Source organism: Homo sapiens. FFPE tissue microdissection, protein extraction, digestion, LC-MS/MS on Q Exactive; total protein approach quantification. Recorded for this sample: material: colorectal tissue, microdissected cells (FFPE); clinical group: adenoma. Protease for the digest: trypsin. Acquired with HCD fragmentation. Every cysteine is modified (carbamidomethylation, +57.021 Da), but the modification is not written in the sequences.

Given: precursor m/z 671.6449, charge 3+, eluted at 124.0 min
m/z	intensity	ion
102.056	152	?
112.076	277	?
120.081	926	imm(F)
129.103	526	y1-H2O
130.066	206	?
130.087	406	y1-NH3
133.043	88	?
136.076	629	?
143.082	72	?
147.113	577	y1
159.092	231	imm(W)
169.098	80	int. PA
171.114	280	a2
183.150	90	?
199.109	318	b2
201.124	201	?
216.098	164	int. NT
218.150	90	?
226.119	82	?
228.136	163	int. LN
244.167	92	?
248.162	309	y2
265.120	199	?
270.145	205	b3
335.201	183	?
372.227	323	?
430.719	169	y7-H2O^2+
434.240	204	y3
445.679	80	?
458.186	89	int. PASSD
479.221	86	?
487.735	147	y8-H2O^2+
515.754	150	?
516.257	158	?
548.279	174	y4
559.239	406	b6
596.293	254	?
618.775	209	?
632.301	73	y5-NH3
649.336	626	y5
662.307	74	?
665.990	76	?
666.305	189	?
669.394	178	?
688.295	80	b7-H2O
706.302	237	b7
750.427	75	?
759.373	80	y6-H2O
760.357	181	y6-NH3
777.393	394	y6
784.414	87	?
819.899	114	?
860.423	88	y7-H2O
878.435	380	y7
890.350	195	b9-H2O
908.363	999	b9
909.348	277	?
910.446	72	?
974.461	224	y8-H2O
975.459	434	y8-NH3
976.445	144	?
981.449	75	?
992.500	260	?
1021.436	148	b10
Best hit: TPASSDFSDLNTQTNWTK (99%)
Chemical formula: C86H129N23O33
Calculated mass: 2011.9123 Da
Bonds covered: 13 of 17
Source protein: NHS-like protein 1 (NHSL1, Q5SYE7)
Protein positions: 180-197
Taxon: Homo sapiens
Observed mass: 2011.913 Da